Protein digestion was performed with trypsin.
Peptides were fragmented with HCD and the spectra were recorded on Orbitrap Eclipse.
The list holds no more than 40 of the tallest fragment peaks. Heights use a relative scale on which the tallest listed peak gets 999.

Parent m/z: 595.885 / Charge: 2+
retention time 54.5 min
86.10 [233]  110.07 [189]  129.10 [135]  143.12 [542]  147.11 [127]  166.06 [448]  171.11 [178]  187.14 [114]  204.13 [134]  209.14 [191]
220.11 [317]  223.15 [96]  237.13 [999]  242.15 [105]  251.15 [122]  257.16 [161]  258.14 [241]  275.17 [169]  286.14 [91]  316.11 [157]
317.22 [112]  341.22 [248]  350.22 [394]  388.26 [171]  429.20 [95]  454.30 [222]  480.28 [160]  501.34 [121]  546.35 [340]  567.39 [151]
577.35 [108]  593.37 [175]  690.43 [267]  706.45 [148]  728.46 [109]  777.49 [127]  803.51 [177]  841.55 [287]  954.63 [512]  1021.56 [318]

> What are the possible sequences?
VHLLNILIQK (prob. 0.99)

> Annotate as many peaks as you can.
237.13: b(2) | 954.63: y(8) | 350.22: b(3) | 546.35: y(9)²⁺ | 841.55: y(7) | 690.43: b(6) | 341.22: int(LLN) | 258.14: y(2)-NH3 | 86.10: imm. L/I | 454.30: int(LLNI) | 209.14: a(2) | 110.07: imm. H | 803.51: b(7) | 388.26: y(3) | 275.17: y(2) | 257.16: y(2)-H2O | 129.10: y(1)-H2O | 147.11: y(1) | 251.15: int(HL) | 501.34: y(4) | 728.46: y(6) | 577.35: b(5) | 242.15: int(IQ) | 223.15: int(HL-CO)
Likely also present: AVDEAILYLGK, 2+, precursor 596.33. Ions: 171.11: b(2) | 204.13: y(2) | 286.14: b(3) | 317.22: y(3) | 480.28: y(4) | 593.37: y(5) | 706.45: y(6) | 777.49: y(7) | 1021.56: y(9)